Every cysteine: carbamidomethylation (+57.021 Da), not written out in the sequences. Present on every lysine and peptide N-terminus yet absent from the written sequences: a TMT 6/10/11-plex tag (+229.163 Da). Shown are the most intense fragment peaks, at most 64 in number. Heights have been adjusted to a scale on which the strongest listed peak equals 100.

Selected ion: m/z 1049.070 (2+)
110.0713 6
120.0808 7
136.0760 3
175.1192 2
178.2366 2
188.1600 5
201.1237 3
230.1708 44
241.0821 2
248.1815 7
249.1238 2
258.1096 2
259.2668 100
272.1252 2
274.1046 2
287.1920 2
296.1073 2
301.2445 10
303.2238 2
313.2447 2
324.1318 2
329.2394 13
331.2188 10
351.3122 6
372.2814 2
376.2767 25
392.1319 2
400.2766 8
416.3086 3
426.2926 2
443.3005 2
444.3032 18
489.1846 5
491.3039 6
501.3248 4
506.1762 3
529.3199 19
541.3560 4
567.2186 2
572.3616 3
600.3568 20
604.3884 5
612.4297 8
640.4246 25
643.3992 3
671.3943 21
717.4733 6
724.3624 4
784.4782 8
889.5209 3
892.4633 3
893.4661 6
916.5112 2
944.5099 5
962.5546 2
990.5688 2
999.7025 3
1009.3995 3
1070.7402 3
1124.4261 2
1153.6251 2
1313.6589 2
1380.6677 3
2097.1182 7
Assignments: 136.0760: Y immonium; 230.1708: intact tag; 272.1252: internal AEA; 274.1046: internal TGD; 301.2445: a1; 329.2394: b1; 372.2814: a2; 376.2767: y1; 400.2766: b2; 491.3039: y2; 501.3248: a3; 529.3199: b3; 572.3616: a4; 600.3568: b4; 604.3884: y3; 643.3992: a5; 671.3943: b5; 717.4733: y4; 784.4782: b6; 889.5209: y6; 916.5112: a7; 944.5099: b7; 990.5688: y7; 1153.6251: y8; 1313.6589: y9; 1380.6677: b11
Possible identities:
1) VAEAAICYTGDILDK | 99%
Molecular formula: C87[13C]8H155N19[15N]2O29S
Monoisotopic mass: 2096.1229 Da
Matched intensity: 45%
Cleavages seen: 13 of 14
Source protein: Pyruvate carboxylase (pyc, Q9KWU4)
Position in protein: 670-684
Taxon: Bacillus subtilis

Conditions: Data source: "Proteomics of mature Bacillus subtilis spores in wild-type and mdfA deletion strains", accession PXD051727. Derived from Bacillus subtilis PY79. Recorded for this sample: strain: PY79; material: mature spores; extract: high pH reversed-phase peptide fraction; fraction: 4. For digestion, trypsin was used. Source instrument: Orbitrap Fusion.